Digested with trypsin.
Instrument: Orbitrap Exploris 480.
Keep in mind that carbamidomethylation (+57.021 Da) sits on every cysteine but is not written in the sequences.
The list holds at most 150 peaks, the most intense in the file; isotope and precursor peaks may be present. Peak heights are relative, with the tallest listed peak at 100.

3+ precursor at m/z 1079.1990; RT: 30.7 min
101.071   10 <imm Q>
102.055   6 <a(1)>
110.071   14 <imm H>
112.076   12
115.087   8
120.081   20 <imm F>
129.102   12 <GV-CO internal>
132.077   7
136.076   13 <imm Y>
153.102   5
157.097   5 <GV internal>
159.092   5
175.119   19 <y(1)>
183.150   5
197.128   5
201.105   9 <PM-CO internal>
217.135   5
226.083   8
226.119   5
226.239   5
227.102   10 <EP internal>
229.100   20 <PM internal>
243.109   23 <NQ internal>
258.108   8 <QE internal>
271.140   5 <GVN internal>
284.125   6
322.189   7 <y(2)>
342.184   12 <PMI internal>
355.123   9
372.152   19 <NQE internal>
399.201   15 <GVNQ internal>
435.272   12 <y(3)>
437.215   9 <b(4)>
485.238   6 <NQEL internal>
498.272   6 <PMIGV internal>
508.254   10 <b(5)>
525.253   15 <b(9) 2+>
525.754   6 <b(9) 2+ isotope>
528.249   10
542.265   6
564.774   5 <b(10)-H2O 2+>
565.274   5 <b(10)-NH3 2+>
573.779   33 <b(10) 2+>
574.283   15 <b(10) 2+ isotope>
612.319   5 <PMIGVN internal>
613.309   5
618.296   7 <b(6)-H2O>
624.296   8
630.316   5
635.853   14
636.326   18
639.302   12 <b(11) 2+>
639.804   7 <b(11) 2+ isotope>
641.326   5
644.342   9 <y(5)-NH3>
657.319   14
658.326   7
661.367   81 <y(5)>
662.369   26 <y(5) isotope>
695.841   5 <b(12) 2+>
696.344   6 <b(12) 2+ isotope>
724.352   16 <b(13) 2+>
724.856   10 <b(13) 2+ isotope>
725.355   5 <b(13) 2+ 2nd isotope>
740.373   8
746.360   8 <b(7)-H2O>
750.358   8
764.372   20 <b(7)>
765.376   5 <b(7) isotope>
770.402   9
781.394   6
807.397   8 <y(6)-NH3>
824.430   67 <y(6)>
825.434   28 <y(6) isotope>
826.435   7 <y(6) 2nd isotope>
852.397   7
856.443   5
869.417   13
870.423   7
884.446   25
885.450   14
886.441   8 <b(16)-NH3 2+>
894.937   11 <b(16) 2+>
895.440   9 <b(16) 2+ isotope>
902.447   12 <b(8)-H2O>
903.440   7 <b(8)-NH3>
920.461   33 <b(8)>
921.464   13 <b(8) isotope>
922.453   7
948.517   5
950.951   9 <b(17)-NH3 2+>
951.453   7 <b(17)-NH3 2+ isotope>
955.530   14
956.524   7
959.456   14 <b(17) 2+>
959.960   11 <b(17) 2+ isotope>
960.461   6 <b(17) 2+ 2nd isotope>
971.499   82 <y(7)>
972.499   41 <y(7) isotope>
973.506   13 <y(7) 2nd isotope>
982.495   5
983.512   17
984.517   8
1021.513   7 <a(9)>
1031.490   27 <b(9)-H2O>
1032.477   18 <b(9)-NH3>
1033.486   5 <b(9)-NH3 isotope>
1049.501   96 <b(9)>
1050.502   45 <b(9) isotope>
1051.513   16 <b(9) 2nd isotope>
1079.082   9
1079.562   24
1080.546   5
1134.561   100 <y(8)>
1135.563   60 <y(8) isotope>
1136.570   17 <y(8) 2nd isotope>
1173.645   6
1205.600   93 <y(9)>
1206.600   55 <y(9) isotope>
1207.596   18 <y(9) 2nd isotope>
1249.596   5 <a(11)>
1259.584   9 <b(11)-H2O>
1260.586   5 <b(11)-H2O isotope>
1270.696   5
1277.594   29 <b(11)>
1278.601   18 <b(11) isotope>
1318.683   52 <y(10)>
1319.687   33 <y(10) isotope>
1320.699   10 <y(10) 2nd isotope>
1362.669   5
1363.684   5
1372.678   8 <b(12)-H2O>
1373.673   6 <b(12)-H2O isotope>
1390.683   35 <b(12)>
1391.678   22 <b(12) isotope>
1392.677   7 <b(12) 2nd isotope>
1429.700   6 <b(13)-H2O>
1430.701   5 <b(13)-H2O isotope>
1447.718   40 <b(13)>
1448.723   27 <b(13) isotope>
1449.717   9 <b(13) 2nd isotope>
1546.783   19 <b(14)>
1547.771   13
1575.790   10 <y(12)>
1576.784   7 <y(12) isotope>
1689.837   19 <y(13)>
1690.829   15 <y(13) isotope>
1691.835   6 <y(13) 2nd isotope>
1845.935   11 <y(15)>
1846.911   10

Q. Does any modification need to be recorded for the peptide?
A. Yes. Mods: formylation on K8.

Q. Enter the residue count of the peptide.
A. Residues: 27.

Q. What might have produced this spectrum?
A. EGIHAQQK[Formyl]EPMIGVNQELAYFYPELFR (90%)

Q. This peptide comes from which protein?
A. Alpha-S1-casein (CSN1S1, P02662, Bos taurus), residues 140 to 166.

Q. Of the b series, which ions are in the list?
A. b4, b5, b7, b8, b9, b10, b11, b12, b13, b14, b16 and b17.

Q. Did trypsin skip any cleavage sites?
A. No missed cleavages.